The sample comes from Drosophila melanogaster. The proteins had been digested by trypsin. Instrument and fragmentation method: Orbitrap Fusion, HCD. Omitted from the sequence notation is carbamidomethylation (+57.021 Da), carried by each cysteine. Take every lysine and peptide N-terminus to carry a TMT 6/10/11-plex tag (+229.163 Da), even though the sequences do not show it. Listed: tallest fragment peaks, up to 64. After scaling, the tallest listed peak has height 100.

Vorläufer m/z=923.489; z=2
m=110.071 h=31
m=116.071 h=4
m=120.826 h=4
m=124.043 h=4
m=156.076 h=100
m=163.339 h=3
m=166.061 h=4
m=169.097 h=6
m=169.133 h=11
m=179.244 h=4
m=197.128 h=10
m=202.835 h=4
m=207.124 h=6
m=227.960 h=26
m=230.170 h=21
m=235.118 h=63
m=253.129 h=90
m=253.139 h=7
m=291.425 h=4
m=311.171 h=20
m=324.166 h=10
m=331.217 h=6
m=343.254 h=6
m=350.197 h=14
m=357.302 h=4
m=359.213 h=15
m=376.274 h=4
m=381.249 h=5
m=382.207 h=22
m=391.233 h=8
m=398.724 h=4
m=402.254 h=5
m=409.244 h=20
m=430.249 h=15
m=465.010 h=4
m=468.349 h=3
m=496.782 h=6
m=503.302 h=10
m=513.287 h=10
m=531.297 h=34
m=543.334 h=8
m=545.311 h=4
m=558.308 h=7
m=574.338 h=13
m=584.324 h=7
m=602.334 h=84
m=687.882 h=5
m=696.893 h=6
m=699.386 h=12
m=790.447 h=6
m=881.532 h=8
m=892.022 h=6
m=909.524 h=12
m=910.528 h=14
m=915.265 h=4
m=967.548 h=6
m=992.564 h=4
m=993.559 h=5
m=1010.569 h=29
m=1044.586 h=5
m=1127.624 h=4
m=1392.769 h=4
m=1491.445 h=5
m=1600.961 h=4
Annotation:
| m/z | ion |
|---|---|
| 110.071 | H immonium |
| 156.076 | y1+ |
| 169.097 | AP internal |
| 169.133 | PV-CO internal |
| 197.128 | PV internal |
| 230.170 | tag ion |
| 235.118 | y2-H2O+ |
| 253.129 | y2+ |
| 311.171 | PVN internal |
| 324.166 | y3+ |
| 331.217 | a1+ |
| 359.213 | b1+ |
| 382.207 | PVNA internal |
| 402.254 | a2+ |
| 409.244 | PPLT internal |
| 430.249 | b2+ |
| 503.302 | a3+ |
| 513.287 | b3-H2O+ |
| 531.297 | b3+ |
| 574.338 | a4+ |
| 584.324 | b4-H2O+ |
| 602.334 | b4+ |
| 699.386 | b5+ |
| 881.532 | a7+ |
| 909.524 | b7+ |
| 910.528 | b7+ isotope |
| 992.564 | b8-H2O+ |
| 993.559 | b8-H2O+ isotope |
| 1010.569 | b8+ |
Call: EATAPPLTPVNAMAPH, 99%
Calculated monoisotopic mass: 1844.9658 Da | Intensity explained: 77% | Taxon: Drosophila melanogaster | Observed mass: 1844.963 Da | Order not fixed by the main ion series: P6-L7, P9-M13